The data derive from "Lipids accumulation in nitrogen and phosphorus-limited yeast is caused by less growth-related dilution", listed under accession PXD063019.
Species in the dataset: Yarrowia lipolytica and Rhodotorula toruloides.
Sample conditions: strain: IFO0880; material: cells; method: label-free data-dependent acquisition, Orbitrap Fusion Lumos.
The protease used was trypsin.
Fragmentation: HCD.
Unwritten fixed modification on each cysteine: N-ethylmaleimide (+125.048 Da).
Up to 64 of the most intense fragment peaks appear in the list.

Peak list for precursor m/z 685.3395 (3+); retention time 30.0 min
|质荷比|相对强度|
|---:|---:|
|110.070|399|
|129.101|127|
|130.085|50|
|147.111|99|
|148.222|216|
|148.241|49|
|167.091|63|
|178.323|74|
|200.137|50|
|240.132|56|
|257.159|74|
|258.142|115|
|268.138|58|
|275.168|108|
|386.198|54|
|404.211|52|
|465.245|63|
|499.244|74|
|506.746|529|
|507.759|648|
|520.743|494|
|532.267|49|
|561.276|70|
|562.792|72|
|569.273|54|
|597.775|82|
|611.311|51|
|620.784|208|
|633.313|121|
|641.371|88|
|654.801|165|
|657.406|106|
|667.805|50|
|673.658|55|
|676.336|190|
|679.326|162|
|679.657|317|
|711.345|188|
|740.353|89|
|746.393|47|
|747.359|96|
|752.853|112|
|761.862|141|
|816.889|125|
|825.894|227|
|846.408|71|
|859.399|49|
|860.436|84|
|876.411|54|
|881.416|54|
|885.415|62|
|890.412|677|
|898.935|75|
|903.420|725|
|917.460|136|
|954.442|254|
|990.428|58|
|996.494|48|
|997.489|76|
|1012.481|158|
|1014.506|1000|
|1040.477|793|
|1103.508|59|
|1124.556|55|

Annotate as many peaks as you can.
- y_1 +K, 147.111
- y_2 +Q, 275.168
- y_3 +E, 404.211
- y_4 +Q, 532.267
- y_5 +T, 633.313
- y_6 +L, 746.393
- y_7 +N, 860.436
- y_8 +G, 917.460
- y_9 +P, 1014.506
- y_9^2, 507.759
- y_14^2, 747.359
- b_5, 561.276
- b_8 +PTS, 846.408
- b_9 +G, 903.420
- b_10 +H, 1040.477
- b_10^2, 520.743
- b_11^2 +P, 569.273
- b_12^2 +G, 597.775
- b_13^2 +N, 654.801
- b_14^2 +L, 711.345
- b_15^2 +T, 761.862
- b_16^2 +Q, 825.894
- b_17^2 +E, 890.412
- b_18^2 +Q, 954.442
- y_1-H2O, 129.101
- y_1-NH3, 130.085
- y_2-H2O, 257.159
- y_2-NH3, 258.142
- y_3-H2O, 386.198
- y_9-H2O, 996.494
- y_9-NH3, 997.489
- y_9-NH3^2, 499.244
- b_9-H2O, 885.415
- b_15-H2O^2, 752.853
- b_16-H2O^2, 816.889
- b_17-H2O^2, 881.416
- a_10, 1012.481
- precursor-H2O^3, 679.326
- precursor-NH3^3, 679.657
- int. PGNLTQ, 611.311
- immonium H, 110.070

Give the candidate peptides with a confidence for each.
[Acetyl]-AAGRYPTSGHPGNLTQEQK (prob. 0.99)

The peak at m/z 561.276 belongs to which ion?
m/z 561.276 is labelled b_5, which refers to the first 5 residues (AAGRY), charge 1+.